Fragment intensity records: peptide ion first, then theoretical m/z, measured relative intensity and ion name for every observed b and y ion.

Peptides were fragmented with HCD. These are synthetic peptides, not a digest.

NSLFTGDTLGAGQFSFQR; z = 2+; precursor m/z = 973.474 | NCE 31
m/z 175.12 I 300 (y1)
m/z 202.08 I 542 (b2)
m/z 303.18 I 158 (y2)
m/z 315.17 I 1000 (b3)
m/z 450.25 I 109 (y3)
m/z 462.23 I 102 (b4)
m/z 499.25 I 13 (y9++)
m/z 537.28 I 222 (y4)
m/z 555.79 I 6 (y10++)
m/z 563.28 I 45 (b5)
m/z 606.31 I 7 (y11++)
m/z 620.30 I 16 (b6)
m/z 684.35 I 192 (y5)
m/z 692.34 I 20 (y13++)
m/z 735.33 I 35 (b7)
m/z 812.40 I 71 (y6)
m/z 816.39 I 22 (y15++)
m/z 836.38 I 23 (b8)
m/z 869.43 I 430 (y7)
m/z 916.45 I 15 (y17++)
m/z 940.46 I 229 (y8)
m/z 949.46 I 25 (b9)
m/z 997.48 I 957 (y9)
m/z 1077.52 I 10 (b11)
m/z 1110.57 I 329 (y10)
m/z 1134.54 I 2 (b12)
m/z 1211.62 I 358 (y11)
m/z 1262.60 I 3 (b13)
m/z 1326.64 I 127 (y12)
m/z 1383.67 I 405 (y13)
m/z 1484.71 I 401 (y14)
m/z 1631.78 I 251 (y15)
m/z 1643.77 I 1 (b16)
m/z 1744.87 I 9 (y16)

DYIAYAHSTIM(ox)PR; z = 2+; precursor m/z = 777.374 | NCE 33
m/z 175.12 I 268 (y1)
m/z 272.17 I 200 (y2)
m/z 279.10 I 1000 (b2)
m/z 392.18 I 767 (b3)
m/z 419.21 I 75 (y3)
m/z 429.22 I 135 (y7++)
m/z 463.22 I 399 (b4)
m/z 464.74 I 116 (y8++)
m/z 546.27 I 78 (y9++)
m/z 581.79 I 118 (y10++)
m/z 626.28 I 73 (b5)
m/z 633.34 I 83 (y5)
m/z 638.33 I 72 (y11++)
m/z 719.86 I 42 (y12++)
m/z 720.37 I 501 (y6)
m/z 857.43 I 500 (y7)
m/z 928.47 I 448 (y8)
m/z 1091.53 I 262 (y9)
m/z 1162.57 I 238 (y10)

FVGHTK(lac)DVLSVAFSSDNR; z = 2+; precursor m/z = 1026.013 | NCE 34
m/z 175.12 I 1000 (y1)
m/z 289.16 I 523 (y2)
m/z 441.22 I 109 (b4)
m/z 578.25 I 105 (y5)
m/z 725.32 I 114 (y6)
m/z 796.36 I 143 (y7)
m/z 895.43 I 180 (y8)
m/z 982.46 I 146 (y9)
m/z 1095.54 I 243 (y10)
m/z 1309.64 I 135 (y12)
m/z 1509.75 I 153 (y13)

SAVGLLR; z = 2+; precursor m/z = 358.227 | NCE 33
m/z 159.08 I 298 (b2)
m/z 175.12 I 387 (y1)
m/z 258.14 I 14 (b3)
m/z 288.20 I 85 (y2)
m/z 401.29 I 76 (y3)
m/z 458.31 I 1000 (y4)
m/z 557.38 I 588 (y5)
m/z 628.41 I 41 (y6)

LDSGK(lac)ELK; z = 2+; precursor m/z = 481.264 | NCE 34
m/z 147.11 I 244 (y1)
m/z 229.12 I 188 (b2)
m/z 260.20 I 105 (y2)
m/z 295.18 I 8 (y4++)
m/z 316.15 I 41 (b3)
m/z 389.24 I 70 (y3)
m/z 424.72 I 47 (y7++)
m/z 573.29 I 9 (b5)
m/z 589.36 I 29 (y4)
m/z 646.38 I 104 (y5)
m/z 702.33 I 14 (b6)
m/z 733.41 I 394 (y6)
m/z 848.44 I 1000 (y7)